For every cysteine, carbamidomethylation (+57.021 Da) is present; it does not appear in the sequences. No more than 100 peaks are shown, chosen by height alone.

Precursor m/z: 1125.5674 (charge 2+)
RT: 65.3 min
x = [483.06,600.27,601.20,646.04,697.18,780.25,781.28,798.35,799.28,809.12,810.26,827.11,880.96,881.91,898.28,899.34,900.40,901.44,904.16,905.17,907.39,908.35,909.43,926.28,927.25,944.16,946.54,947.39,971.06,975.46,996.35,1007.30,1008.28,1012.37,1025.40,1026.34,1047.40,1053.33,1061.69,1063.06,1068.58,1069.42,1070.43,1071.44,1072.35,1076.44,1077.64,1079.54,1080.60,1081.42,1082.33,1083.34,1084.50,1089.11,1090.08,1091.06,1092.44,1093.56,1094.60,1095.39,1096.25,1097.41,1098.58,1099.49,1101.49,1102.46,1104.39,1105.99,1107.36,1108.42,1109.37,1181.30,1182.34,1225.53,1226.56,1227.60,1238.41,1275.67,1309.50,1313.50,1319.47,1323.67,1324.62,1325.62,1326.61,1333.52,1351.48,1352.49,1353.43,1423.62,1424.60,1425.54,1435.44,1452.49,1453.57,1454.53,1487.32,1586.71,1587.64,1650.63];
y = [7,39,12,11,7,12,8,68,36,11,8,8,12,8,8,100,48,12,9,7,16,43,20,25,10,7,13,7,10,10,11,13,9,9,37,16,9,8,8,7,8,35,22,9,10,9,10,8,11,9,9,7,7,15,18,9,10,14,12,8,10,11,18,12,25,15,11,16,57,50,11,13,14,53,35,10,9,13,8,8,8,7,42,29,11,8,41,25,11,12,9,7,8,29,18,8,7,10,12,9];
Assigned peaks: b5-H2O 483.06, y6 600.27, y6 isotope 601.20, b6-H2O 646.04, y8-H2O 780.25, y8 798.35, y8 isotope 799.28, b7-H2O 809.12, b7 827.11, a8 898.28, y9 899.34, y9 isotope 900.40, b8-H2O 908.35, b8-H2O isotope 909.43, b8 926.28, b8 isotope 927.25, b9-H2O 1007.30, y10 1012.37, b9 or y20++ 1025.40, y11 1069.42, y11 isotope 1070.43, b10-NH3 1107.36, b10-NH3 isotope 1108.42, y13 1225.53, y13 isotope 1226.56, b12 1238.41, a13 1323.67, y14 1324.62, y14 isotope 1325.62, b13-H2O 1333.52, b13 1351.48, b13 isotope 1352.49, y15 1423.62, y15 isotope 1424.60, b14 1452.49, b14 isotope 1453.57, y16 1586.71, y16 isotope 1587.64, b16 1650.63
Putative peptide: EAQDGYYVVVGGITPTPLGEGK
Confidence in the match: 0.90
PTMs: none | Precursor mass error: -0.6 ppm | Explained intensity: 62% | Backbone bonds with an ion: 9 of 21 | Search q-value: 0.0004

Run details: Digested with trypsin. Fragmentation method: CID. Fragments were measured at unit resolution, so match them within 0.5 m/z.